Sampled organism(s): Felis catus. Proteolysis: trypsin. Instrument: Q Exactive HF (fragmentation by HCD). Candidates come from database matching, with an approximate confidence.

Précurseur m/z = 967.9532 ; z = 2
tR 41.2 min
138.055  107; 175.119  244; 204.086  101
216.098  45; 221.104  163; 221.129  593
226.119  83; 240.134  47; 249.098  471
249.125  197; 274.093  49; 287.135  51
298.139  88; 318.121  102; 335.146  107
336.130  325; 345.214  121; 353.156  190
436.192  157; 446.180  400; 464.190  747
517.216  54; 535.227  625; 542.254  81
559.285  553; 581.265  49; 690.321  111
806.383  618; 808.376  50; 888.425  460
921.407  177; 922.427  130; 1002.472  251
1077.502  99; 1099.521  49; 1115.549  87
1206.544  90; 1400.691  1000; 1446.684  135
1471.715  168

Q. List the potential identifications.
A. [Gln->pyro-Glu]-QHSQAPSTLNPTMPASER
ID confidence: firm
Also possible: none found

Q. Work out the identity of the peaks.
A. y1 (175.119); int SQ (216.098); a2 (221.104); b2 (249.098); y2-NH3 (287.135); b3-H2O (318.121); int HSQ-H2O (335.146); b3 (336.130); int HSQ (353.156); a4 (436.192); b4-H2O (446.180); b4 (464.190); b5-H2O (517.216); b5 (535.227); y5-NH3 (542.254); y5 (559.285); y6 (690.321); y8 (888.425); y9 (1002.472); y10 (1115.549); y13 (1400.691); y14 (1471.715)

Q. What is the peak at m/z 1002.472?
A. m/z 1002.472, ion y9, the last 9 residues (NPTMPASER), charge 1+.

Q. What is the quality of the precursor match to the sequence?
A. Calculated m/z 967.9549 implies an error of -1.7 ppm.

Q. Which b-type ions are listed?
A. b2, b3, b4 and b5.